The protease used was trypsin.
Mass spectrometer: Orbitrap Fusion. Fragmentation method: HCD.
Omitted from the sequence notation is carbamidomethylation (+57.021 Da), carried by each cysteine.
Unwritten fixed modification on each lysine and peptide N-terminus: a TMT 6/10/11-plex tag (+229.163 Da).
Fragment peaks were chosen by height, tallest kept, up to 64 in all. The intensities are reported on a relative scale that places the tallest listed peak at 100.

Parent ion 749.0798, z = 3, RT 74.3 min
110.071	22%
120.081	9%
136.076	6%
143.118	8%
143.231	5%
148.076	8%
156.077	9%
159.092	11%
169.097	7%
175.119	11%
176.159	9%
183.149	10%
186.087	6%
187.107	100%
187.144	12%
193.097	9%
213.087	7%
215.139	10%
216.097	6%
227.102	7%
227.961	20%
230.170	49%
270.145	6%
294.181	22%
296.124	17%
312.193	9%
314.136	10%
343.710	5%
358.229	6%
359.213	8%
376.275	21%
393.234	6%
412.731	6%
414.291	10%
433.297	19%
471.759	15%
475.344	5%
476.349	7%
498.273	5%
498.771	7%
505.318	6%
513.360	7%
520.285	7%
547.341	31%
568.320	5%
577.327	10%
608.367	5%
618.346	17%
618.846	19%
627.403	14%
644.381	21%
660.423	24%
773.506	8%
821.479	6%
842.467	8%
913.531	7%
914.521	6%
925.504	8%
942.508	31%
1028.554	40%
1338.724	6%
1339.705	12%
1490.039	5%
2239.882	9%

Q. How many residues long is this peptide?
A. Its length is 17 residues.

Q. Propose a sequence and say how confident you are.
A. LAVNTGQDPESMLINGK (prob. 0.99)

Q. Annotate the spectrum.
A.
230.170: tag ion
296.124: int PES-H2O
314.136: int PES
376.275: y1
414.291: b2
433.297: y2
513.360: b3
547.341: y3
627.403: b4
660.423: y4
773.506: y5
913.531: b7
1028.554: b8

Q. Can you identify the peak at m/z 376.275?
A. The ion observed at m/z 376.275 is y1. It represents the last residue (K), charge 1+.

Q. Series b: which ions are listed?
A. b2, b3, b4, b7 and b8.

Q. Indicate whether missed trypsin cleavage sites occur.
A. None.

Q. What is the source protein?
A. Straw, isoform E (stw, A1Z6F4), residues 372 to 388; the same sequence is also encoded elsewhere (other genes: 1).